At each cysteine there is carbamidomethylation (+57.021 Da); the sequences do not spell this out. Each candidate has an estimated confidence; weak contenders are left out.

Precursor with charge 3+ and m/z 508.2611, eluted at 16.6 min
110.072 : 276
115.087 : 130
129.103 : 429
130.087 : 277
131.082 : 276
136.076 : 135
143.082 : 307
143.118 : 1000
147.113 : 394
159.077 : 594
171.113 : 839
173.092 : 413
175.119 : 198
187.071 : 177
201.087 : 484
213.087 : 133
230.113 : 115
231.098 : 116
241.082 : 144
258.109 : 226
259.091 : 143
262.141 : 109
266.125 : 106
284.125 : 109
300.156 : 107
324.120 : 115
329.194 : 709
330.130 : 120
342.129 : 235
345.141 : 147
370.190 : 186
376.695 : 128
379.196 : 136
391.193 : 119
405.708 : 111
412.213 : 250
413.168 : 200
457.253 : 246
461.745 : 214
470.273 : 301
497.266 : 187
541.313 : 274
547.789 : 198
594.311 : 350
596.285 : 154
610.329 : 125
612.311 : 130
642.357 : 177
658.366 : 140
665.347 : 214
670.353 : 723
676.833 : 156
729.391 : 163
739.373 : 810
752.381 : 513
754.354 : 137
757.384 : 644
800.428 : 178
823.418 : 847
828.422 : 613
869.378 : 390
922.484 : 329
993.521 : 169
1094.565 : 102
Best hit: VAEETAVASAHQPGR
Estimated probability: 99%
PTMs: none | Calculated mass: 1521.7536 Da | Precursor error: +5.2 ppm | Share of listed intensity explained: 41% | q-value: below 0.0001 | Measured neutral mass: 1521.761 Da | Order not fixed by the main ion series: V1-A2, P13-G14
Fragment ions: 110.072 [Imm-H] | 143.118 [a2] | 171.113 [b2] | 175.119 [y1] | 230.113 [int. ASA] | 300.156 [b3] | 329.194 [y3] | 330.130 [int. AEE] | 376.695 [y7^2+] | 412.213 [y8^2+] | 457.253 [y4] | 461.745 [y9^2+] | 497.266 [y10^2+] | 547.789 [y11^2+] | 594.311 [y5] | 612.311 [y12^2+] | 665.347 [y6] | 676.833 [y13^2+] | 752.381 [y7] | 823.418 [y8] | 922.484 [y9] | 993.521 [y10] | 1094.565 [y11]

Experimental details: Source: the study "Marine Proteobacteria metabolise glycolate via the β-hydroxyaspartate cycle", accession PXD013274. The origin of the sample is Paracoccus denitrificans PD1222. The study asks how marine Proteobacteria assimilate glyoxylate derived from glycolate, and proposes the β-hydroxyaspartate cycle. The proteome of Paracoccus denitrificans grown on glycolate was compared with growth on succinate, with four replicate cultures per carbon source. Experimental condition: strain: PD1222; material: cells; time: mid-exponential phase; extract: SDS lysate, tryptic peptides (SP3). Proteolysis was carried out with trypsin. The data come from Q Exactive.